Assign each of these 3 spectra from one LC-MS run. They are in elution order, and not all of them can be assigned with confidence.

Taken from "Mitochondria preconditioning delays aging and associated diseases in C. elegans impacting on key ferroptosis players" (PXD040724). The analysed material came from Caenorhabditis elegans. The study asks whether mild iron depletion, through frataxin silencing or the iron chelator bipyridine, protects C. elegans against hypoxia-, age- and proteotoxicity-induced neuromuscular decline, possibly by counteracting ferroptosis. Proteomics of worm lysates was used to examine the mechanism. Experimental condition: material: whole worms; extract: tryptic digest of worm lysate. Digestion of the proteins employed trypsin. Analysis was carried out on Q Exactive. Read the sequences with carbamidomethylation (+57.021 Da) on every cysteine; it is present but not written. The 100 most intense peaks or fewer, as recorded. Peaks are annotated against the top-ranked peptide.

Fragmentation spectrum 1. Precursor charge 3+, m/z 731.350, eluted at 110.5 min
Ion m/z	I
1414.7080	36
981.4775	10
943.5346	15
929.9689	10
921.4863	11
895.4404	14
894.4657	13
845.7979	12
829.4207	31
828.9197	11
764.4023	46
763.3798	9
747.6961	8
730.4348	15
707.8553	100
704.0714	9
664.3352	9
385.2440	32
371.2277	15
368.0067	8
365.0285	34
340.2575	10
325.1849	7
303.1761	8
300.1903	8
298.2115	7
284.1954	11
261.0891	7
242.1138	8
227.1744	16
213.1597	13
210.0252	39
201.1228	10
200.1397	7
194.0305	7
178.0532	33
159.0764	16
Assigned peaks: y2 = 303.1761 | y8 = 943.5346 | y12 = 1414.7080 | y12^2 = 707.8553 | y13^2 = 764.4023 | y14^2 = 828.9197 | y16^2 = 929.9689 | b2 = 159.0764 | LPN internal = 325.1849 | LKE internal = 371.2277 | y14^2+i = 829.4207
Likeliest peptide: SASSAMELPNEMAQALKEQR at M+1 (90%)
Mods: none; Intensity explained: 45%; Bond coverage: 7 of 19; From protein: Acetyl-CoA carboxylase (pod-2, H2L0M0)

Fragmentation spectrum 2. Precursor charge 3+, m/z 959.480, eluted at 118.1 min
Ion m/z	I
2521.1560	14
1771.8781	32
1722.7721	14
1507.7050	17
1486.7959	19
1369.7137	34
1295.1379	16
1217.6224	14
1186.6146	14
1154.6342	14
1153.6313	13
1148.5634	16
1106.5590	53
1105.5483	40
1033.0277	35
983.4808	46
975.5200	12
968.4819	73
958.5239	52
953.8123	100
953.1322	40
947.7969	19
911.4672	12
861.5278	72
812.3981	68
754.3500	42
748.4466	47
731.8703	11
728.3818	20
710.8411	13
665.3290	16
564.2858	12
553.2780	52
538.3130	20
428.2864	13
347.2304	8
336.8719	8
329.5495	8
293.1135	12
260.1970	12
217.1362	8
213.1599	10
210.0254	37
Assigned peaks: y2 = 260.1970 | y5 = 564.2858 | y6 = 665.3290 | y7 = 812.3981 | y8 = 911.4672 | y9 = 968.4819 | y10 = 1105.5483 | y10^2 = 553.2780 | y12^2 = 710.8411 | y13 = 1507.7050 | y13^2 = 754.3500 | b5 = 538.3130 | b7 = 748.4466 | b8 = 861.5278 | b10 = 1153.6313 | b12 = 1369.7137 | b15 = 1771.8781 | b17^2 = 983.4808 | b18^2 = 1033.0277 | b19^2 = 1106.5590 | b20-NH3^2 = 1148.5634 | precursor-NH3^3 = 953.8123 | YE internal = 293.1135 | b10+i = 1154.6342
Likeliest peptide: RPQGVPLIYETN[Deamidated]SWEHGVFTGSCLK (90%)
Mods: deamidation on N12; Intensity explained: 72%; Bond coverage: 13 of 24; From protein: Phosphoenolpyruvate carboxykinase [GTP] (pck-2, O02286)

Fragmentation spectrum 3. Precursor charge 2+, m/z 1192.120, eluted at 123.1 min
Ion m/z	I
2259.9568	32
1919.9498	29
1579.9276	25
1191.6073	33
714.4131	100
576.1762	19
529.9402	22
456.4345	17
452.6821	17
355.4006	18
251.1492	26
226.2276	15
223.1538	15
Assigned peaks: y6 = 714.4131 | y17 = 1919.9498 | b2 = 251.1492 | a2 = 223.1538
Likeliest peptide: HLLVYVTQTNPTDADPSELLR at M+1 (55%); else another sequence or form (45%)